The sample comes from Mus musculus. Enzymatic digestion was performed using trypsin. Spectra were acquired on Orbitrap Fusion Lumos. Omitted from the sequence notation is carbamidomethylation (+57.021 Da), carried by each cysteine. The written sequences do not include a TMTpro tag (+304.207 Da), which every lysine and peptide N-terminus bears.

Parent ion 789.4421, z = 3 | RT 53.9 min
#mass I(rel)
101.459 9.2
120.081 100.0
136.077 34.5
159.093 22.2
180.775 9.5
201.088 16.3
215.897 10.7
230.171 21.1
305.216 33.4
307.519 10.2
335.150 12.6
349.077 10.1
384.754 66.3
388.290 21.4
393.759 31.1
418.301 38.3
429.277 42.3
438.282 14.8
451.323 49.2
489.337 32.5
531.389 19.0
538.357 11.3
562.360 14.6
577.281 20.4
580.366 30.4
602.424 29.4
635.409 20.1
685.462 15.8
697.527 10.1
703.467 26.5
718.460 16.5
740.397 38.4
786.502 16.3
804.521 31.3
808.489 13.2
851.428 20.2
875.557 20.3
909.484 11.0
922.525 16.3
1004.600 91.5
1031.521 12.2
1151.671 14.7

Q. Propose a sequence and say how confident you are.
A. LALTTAEFLAYQCEK, very strong, 99%

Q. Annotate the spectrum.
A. 120.081 [imm. F]; 136.077 [imm. Y]; 201.088 [int AE]; 305.216 [cleaved tag]; 418.301 [b1]; 451.323 [y1]; 489.337 [b2]; 562.360 [y2-H2O]; 580.366 [y2]; 602.424 [b3]; 685.462 [b4-H2O]; 703.467 [b4]; 740.397 [y3]; 786.502 [b5-H2O]; 804.521 [b5]; 851.428 [y4-NH3]; 875.557 [b6]; 1004.600 [b7]; 1031.521 [y5]; 1151.671 [b8]